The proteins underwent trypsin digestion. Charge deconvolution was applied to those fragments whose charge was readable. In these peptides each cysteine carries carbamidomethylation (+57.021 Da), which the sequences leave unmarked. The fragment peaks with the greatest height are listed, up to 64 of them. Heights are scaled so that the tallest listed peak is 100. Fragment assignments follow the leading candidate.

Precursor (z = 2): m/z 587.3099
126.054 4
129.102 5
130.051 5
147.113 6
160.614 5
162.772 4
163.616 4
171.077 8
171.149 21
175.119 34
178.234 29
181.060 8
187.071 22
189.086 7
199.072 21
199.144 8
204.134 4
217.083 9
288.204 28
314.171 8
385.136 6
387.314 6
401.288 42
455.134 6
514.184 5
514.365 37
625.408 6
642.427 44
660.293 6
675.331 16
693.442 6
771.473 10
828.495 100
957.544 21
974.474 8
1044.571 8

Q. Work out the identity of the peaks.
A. 175.119 y1+; 288.204 y2+; 401.288 y3+; 642.427 y5+; 771.473 y6+; 828.495 y7+; 957.544 y8+; 1044.571 y9+; 217.083 b2+; 625.408 y5-NH3+; 199.072 b2-H2O+; 385.136 b4-H2O+; 514.184 b5-H2O+; 189.086 a2+; 187.071 internal EG

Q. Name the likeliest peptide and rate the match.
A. ESEGEQIILR [0.99]

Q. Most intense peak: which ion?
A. That's y7+ at m/z 828.495, in other words the last 7 residues (GEQIILR), charge 1+.